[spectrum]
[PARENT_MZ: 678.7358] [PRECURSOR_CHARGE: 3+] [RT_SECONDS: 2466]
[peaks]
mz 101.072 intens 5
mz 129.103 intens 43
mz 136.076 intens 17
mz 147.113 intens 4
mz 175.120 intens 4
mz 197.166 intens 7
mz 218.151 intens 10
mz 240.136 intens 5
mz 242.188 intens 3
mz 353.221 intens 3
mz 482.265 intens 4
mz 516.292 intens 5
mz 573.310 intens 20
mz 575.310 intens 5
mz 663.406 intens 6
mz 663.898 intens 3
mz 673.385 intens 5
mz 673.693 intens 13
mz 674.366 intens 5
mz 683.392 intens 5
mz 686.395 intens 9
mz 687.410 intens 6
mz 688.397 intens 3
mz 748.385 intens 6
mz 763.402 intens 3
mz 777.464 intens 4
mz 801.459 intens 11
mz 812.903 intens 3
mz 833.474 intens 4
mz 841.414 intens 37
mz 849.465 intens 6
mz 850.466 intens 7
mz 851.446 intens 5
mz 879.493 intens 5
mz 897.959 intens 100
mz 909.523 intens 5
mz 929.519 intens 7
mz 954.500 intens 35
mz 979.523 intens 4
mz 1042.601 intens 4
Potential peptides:
#1 (pyro)-EKLENLAVLLQGALRADAK	doubtful
Precursor neutral mass: 2033.186 Da
Ion assignments:
  147.113 y1+ +K
  218.151 y2+ +A
  801.459 y8+
  929.519 y9+ +Q
  1042.601 y10+ +L
  663.406 y13++ +AVL
  240.136 b2+ +(pyro)-EK
  353.221 b3+ +L
  482.265 b4+ +E
  879.493 b8+
  129.103 y1-H2O+
  763.402 b7-NH3+
  101.072 imm(Q)

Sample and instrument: Sample species: Desulfofundulus sp. TPOSR. The sample: strain: TPOSR (DSM 110707); genome: GCF_011393055.1; material: cells; treatment: lactate (20 mM) as electron donor; time: mid-exponential phase. Proteolysis was carried out with trypsin. Tandem mass spectra were obtained on Orbitrap Exploris 480 by means of HCD fragmentation.